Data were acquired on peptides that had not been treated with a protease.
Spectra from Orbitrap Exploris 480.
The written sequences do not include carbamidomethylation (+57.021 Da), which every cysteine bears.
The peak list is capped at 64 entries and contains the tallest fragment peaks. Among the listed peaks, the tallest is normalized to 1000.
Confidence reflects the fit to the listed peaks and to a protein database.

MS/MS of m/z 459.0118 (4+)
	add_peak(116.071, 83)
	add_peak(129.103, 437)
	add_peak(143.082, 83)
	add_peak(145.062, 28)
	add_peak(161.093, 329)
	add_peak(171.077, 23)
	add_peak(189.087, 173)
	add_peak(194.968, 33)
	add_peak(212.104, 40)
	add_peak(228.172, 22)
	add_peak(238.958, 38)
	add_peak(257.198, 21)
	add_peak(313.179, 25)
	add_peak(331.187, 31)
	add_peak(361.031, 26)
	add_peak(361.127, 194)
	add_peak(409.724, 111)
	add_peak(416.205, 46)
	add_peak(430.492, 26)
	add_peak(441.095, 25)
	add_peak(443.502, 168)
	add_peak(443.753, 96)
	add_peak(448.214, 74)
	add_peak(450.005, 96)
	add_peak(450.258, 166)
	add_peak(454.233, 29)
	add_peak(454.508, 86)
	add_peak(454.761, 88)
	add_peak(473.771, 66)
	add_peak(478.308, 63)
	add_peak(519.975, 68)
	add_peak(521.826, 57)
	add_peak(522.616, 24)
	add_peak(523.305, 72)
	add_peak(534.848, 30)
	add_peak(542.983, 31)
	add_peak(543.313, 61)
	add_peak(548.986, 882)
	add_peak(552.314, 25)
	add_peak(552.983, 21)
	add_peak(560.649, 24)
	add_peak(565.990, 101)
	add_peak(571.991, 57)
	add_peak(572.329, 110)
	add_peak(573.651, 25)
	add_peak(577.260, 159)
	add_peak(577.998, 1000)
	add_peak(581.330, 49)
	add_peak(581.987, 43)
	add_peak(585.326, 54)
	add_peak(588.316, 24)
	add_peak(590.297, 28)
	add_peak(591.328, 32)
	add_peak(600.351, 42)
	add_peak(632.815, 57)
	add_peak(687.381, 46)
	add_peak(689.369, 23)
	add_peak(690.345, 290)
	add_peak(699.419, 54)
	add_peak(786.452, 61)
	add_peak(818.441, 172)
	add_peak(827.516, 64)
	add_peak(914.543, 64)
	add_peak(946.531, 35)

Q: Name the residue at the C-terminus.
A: It is glycine (G).

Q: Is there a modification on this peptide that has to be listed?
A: Negative.

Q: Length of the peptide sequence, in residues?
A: Its length is 17 residues.

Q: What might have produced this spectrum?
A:
  TSSSRAVVVKKIETRDG (secure, 99%)

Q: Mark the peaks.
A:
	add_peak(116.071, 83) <unassigned>
	add_peak(129.103, 437) <unassigned>
	add_peak(143.082, 83) <unassigned>
	add_peak(145.062, 28) <unassigned>
	add_peak(161.093, 329) <a2>
	add_peak(171.077, 23) <b2-H2O>
	add_peak(189.087, 173) <b2>
	add_peak(194.968, 33) <unassigned>
	add_peak(212.104, 40) <unassigned>
	add_peak(228.172, 22) <internal-VK>
	add_peak(238.958, 38) <unassigned>
	add_peak(257.198, 21) <internal-KK>
	add_peak(313.179, 25) <unassigned>
	add_peak(331.187, 31) <unassigned>
	add_peak(361.031, 26) <unassigned>
	add_peak(361.127, 194) <unassigned>
	add_peak(409.724, 111) <y7^2>
	add_peak(416.205, 46) <unassigned>
	add_peak(430.492, 26) <unassigned>
	add_peak(441.095, 25) <unassigned>
	add_peak(443.502, 168) <unassigned>
	add_peak(443.753, 96) <unassigned>
	add_peak(448.214, 74) <y4>
	add_peak(450.005, 96) <unassigned>
	add_peak(450.258, 166) <unassigned>
	add_peak(454.233, 29) <unassigned>
	add_peak(454.508, 86) <prec-H2O^4>
	add_peak(454.761, 88) <prec-H2O^4 M+1>
	add_peak(473.771, 66) <y8^2>
	add_peak(478.308, 63) <unassigned>
	add_peak(519.975, 68) <y14^3>
	add_peak(521.826, 57) <unassigned>
	add_peak(522.616, 24) <unassigned>
	add_peak(523.305, 72) <y9^2>
	add_peak(534.848, 30) <unassigned>
	add_peak(542.983, 31) <unassigned>
	add_peak(543.313, 61) <unassigned>
	add_peak(548.986, 882) <y15^3>
	add_peak(552.314, 25) <unassigned>
	add_peak(552.983, 21) <unassigned>
	add_peak(560.649, 24) <unassigned>
	add_peak(565.990, 101) <unassigned>
	add_peak(571.991, 57) <unassigned>
	add_peak(572.329, 110) <unassigned>
	add_peak(573.651, 25) <unassigned>
	add_peak(577.260, 159) <y5>
	add_peak(577.998, 1000) <y16^3>
	add_peak(581.330, 49) <unassigned>
	add_peak(581.987, 43) <unassigned>
	add_peak(585.326, 54) <unassigned>
	add_peak(588.316, 24) <unassigned>
	add_peak(590.297, 28) <b6>
	add_peak(591.328, 32) <unassigned>
	add_peak(600.351, 42) <unassigned>
	add_peak(632.815, 57) <unassigned>
	add_peak(687.381, 46) <unassigned>
	add_peak(689.369, 23) <unassigned>
	add_peak(690.345, 290) <y6>
	add_peak(699.419, 54) <unassigned>
	add_peak(786.452, 61) <unassigned>
	add_peak(818.441, 172) <y7>
	add_peak(827.516, 64) <unassigned>
	add_peak(914.543, 64) <unassigned>
	add_peak(946.531, 35) <y8>

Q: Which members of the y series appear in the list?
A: y4, y5, y6, y7, y8, y9, y14, y15 and y16.